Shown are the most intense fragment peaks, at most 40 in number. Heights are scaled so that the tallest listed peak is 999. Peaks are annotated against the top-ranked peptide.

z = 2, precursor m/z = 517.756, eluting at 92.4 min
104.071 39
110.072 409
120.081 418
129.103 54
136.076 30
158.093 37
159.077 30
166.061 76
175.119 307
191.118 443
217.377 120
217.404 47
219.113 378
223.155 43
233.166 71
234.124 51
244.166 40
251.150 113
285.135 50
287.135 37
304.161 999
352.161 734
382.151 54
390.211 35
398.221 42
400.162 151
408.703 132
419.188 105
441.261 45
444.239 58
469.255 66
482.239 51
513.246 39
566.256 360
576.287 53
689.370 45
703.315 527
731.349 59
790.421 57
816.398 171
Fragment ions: 175.119 y1, 304.161 y2, 419.188 y3, 566.256 y4, 703.315 y5, 352.161 y5^2+, 816.398 y6, 408.703 y6^2+, 482.239 y7^2+, 219.113 b2, 469.255 b4, 731.349 b6, 158.093 y1-NH3, 287.135 y2-NH3, 191.118 a2, 441.261 a4, 223.155 IH-CO internal, 251.150 IH internal, 285.135 HF internal, 398.221 FIH internal, 400.162 HFD internal, 513.246 IHFD internal, 110.072 imm H, 120.081 imm F
Possible peptides:
* AFIHFDER (prob. 99%)
Modifications: none; Calculated mass: 1033.4981 Da; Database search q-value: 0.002; Protein match: Heterogeneous nuclear ribonucleoprotein Q (SYNCRIP, O60506); Residues: 374-381; Taxon: Homo sapiens

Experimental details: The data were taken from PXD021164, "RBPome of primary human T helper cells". The sample material stems from Homo sapiens. Recorded for this sample: material: CD4+ T helper cells (TH0 culture); treatment: UV crosslinking; extract: oligo-dT RNA interactome capture eluate, RNase treated. The proteins had been digested by trypsin. Spectra from Q Exactive HF, fragmentation method HCD.